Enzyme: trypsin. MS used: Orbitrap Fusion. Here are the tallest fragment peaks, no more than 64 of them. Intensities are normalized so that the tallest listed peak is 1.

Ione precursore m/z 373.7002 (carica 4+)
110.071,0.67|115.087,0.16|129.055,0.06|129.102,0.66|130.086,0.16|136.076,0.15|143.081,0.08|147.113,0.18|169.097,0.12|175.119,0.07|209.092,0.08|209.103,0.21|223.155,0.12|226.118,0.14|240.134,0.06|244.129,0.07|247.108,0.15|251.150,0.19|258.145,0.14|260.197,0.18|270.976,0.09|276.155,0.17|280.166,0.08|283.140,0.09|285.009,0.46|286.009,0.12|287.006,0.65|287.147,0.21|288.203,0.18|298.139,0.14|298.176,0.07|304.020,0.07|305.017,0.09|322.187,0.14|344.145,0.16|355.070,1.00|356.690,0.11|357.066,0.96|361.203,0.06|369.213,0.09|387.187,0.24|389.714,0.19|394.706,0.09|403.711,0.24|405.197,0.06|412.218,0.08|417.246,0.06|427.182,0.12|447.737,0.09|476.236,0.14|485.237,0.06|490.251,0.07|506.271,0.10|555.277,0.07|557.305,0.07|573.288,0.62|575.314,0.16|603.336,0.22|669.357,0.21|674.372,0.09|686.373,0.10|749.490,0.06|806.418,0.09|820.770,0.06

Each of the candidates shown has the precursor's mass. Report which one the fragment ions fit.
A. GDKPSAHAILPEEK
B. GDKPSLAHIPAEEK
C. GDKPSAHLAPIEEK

Option B: GDKPSLAHIPAEEK.

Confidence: confident, 99%
Labelled peaks:
| m/z | ion |
|---|---|
| 147.113 | y1 |
| 276.155 | y2 |
| 405.197 | y3 |
| 476.236 | y4 |
| 573.288 | y5 |
| 287.147 | y5 2+ |
| 686.373 | y6 |
| 412.218 | y7 2+ |
| 447.737 | y8 2+ |
| 485.237 | b5 |
| 669.357 | b7 |
| 806.418 | b8 |
| 403.711 | b8 2+ |
| 129.102 | y1-H2O |
| 130.086 | y1-NH3 |
| 258.145 | y2-H2O |
| 387.187 | y3-H2O |
| 555.277 | y5-H2O |
| 283.140 | b3-H2O |
| 394.706 | b8-H2O 2+ |
| 280.166 | internal PSL-H2O |
| 298.139 | internal PAE |
| 298.176 | internal PSL |
| 322.187 | internal LAH |
| 369.213 | internal PSLA |
| 427.182 | internal PAEE |
| 506.271 | internal PSLAH |
| 110.071 | H immonium |